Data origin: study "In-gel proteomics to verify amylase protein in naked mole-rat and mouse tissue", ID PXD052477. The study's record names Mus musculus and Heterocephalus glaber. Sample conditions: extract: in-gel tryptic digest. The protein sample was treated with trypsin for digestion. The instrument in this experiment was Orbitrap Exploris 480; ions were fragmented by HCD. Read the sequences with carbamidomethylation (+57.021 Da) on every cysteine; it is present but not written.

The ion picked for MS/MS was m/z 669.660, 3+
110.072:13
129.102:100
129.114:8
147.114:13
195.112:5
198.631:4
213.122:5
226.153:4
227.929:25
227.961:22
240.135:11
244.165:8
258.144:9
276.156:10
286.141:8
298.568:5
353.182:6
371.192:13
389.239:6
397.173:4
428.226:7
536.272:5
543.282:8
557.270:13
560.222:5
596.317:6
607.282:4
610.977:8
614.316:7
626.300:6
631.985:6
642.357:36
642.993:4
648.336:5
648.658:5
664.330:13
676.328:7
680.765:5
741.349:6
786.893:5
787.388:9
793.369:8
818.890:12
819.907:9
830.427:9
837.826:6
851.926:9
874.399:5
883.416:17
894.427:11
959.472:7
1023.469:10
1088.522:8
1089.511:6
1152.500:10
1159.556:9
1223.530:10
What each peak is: 129.102: y1-H2O, 147.114: y1, 258.144: y2-H2O, 276.156: y2, 286.141: internal EGV, 353.182: b3-H2O, 371.192: b3, 389.239: y3, 428.226: b8^2, 536.272: y4, 557.270: b10^2, 664.330: y5, 676.328: y11^2, 786.893: y14-CH4SO^2, 787.388: y14-CH4SO^2+i, 793.369: y6, 818.890: y14^2, 830.427: y7-CH4SO, 874.399: y15-H2O^2, 883.416: y15^2, 894.427: y7, 959.472: y8-CH4SO, 1023.469: y8, 1152.500: y9, 1223.530: y10
First choice: [Acetyl]-AKEGVEKAEETEQM[Oxidation]IEK (confident, 99%)
Modified residues: acetylation on the N-terminus and oxidation on M14 | Chemical formula: C83H139N21O34S | Monoisotopic mass: 2005.9514 Da | Share of listed intensity explained: 54% | Bond coverage: 13 of 16 | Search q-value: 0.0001 | Protein's organism: Mus musculus | Neutral mass: 2005.958 Da